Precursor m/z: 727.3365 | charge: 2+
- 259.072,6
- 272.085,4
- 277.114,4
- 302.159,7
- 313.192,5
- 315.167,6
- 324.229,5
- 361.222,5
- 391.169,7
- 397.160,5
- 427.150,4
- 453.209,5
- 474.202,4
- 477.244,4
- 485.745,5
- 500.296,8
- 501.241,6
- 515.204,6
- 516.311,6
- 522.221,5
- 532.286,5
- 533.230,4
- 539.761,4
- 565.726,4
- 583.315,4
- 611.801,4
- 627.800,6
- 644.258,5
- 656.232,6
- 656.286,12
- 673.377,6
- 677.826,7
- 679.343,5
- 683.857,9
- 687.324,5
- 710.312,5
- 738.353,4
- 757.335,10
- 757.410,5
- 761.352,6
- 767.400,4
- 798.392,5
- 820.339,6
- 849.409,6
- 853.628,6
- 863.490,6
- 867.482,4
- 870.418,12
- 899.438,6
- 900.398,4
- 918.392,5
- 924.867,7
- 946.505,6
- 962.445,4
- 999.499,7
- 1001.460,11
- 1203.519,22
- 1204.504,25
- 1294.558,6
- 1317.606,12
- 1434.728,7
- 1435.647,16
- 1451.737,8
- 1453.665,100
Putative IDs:
1) HLSDMLTYGC[+57.0215]TR | 90%
Calculated mass: 1452.6490 Da
Precursor error: +6.5 ppm
Intensity explained: 34%
Cleavages seen: 5 of 11
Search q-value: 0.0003
Protein match: Elongator complex protein 3 (Elp3, Q9CZX0)
Residues: 231-242
Organism: Mus musculus
Measured neutral mass: 1452.658 Da
Ions assigned: 453.21: b4, 656.29: y5, 757.34: y6, 798.39: b7, 870.42: y7, 1001.46: y8, 1203.52: y10, 1453.67: prec

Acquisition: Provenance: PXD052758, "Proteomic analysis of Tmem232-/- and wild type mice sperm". Sample from Mus musculus. The digestion used trypsin. These spectra were measured on timsTOF Pro. Note that fragments of known charge are reported as if singly charged.